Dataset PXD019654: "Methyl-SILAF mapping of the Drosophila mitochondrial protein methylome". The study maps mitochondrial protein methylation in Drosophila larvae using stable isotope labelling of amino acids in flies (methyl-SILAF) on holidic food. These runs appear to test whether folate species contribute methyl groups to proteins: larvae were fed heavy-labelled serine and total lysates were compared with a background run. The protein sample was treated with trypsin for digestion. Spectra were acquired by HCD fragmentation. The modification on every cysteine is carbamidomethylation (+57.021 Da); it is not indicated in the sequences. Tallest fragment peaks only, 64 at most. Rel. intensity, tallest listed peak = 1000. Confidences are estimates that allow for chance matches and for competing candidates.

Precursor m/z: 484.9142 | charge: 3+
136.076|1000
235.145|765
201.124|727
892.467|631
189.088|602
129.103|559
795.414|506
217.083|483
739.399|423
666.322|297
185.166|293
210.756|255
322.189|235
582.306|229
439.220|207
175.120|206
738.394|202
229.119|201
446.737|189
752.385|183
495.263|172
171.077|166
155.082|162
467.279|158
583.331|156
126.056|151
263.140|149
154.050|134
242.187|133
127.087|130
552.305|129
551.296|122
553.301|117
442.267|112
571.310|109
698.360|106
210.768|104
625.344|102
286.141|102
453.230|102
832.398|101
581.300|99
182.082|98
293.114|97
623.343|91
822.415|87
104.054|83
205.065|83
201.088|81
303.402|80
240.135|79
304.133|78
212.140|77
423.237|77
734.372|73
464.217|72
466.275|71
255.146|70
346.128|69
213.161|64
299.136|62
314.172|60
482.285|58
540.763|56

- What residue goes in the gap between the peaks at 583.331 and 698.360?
  The step is 115.029; aspartate (D) has residue mass 115.027 and matches it.

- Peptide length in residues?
  A total of 14 residues.

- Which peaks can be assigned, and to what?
  175.12 [y1 +R], 482.29 [y4 +GLH], 583.33 [y5 +T], 698.36 [y6 +D], 795.41 [y7 +P], 892.47 [y8 +P], 446.74 [y8²⁺], 495.26 [y9²⁺ +P], 263.14 [b2 +YV], 464.22 [b5 +GSG], 235.15 [a2], 299.14 [int. GSGP], 136.08 [imm Y]

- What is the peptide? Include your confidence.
    YVGSGPPPDTGLHR, 0.99

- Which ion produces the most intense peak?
  The signal at m/z 136.076 is annotated imm Y: the immonium ion of tyrosine.

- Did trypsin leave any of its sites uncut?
  The peptide contains none.

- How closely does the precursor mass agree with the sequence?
  Calculated m/z: 484.9125; error: +3.5 ppm.

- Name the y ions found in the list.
  y1, y4, y5, y6, y7, y8 and y9.